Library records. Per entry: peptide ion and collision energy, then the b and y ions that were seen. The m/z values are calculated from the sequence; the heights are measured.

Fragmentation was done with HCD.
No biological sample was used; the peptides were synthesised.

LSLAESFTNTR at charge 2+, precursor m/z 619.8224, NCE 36
175.119: 9 y1
201.123: 49 b2
276.167: 5 y2
314.207: 5 b3
385.245: 3 b4
390.210: 7 y3
491.257: 18 y4
638.326: 27 y5
725.358: 81 y6
854.400: 84 y7
925.437: 100 y8
1038.521: 25 y9
1125.553: 21 y10

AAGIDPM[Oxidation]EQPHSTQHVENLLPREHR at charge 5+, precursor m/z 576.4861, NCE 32
143.081: 65 b2
175.119: 47 y1
200.103: 43 b3
312.178: 36 y2
313.187: 16 b4
428.214: 12 b5
467.257: 12 y11+++
517.796: 9 y8++
525.267: 6 b6
572.636: 18 y14+++
582.318: 37 y9++
618.322: 31 y15+++
631.852: 37 y10++
650.673: 100 y16+++
693.359: 12 y17+++
700.381: 42 y11++
736.374: 38 y18+++
785.385: 36 y19+++
813.401: 6 b22+++
814.934: 27 y13++
817.736: 75 y20+++
856.079: 19 y21+++
856.415: 26 b23+++
858.450: 36 y14++
926.980: 13 y15++
975.506: 55 y16++

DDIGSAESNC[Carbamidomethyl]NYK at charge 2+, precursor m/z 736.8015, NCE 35
147.113: 21 y1
231.061: 82 b2
310.176: 26 y2
344.145: 23 b3
401.167: 18 b4
424.219: 36 y3
488.199: 6 b5
559.236: 3 b6
584.250: 48 y4
698.293: 30 y5
785.325: 97 y6
914.367: 66 y7
985.404: 53 y8
1072.436: 39 y9
1129.458: 100 y10
1242.542: 4 y11

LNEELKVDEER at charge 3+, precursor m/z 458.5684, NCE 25
175.119: 3 y1
228.134: 13 b2
304.162: 8 y2
324.153: 2 y5++
357.177: 2 b3
388.201: 8 y6++
433.204: 7 y3
444.743: 17 y7++
486.219: 3 b4
509.264: 11 y8++
548.231: 14 y4
573.786: 56 y9++
630.807: 100 y10++
647.299: 18 y5
775.394: 7 y6
888.479: 4 y7
1017.521: 1 y8